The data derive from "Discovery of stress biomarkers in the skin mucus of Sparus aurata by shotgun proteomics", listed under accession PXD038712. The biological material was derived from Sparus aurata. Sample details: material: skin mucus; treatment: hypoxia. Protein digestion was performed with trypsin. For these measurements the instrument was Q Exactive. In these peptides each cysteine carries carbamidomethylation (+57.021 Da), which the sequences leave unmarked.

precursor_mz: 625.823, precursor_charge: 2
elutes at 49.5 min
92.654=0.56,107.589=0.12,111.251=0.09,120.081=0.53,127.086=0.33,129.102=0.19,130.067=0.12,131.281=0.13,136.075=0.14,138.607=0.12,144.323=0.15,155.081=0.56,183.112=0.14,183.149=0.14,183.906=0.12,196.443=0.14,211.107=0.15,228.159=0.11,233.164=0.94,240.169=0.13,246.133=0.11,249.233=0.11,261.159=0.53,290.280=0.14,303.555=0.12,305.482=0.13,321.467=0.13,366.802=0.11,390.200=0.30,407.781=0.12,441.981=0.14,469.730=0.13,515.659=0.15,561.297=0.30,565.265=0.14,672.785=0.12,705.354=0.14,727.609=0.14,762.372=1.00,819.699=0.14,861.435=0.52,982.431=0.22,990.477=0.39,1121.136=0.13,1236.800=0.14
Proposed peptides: {"LFEVGGSPSTTR": "90%"}
Calculated monoisotopic mass: 1249.6303 Da
Share of listed intensity explained: 44%
Cleavages seen: 5 of 11
Neutral mass: 1249.631 Da
Peak identities: 120.081 immonium F, 233.164 a2, 261.159 b2, 390.200 b3, 561.297 y5, 705.354 y7, 762.372 y8, 861.435 y9, 990.477 y10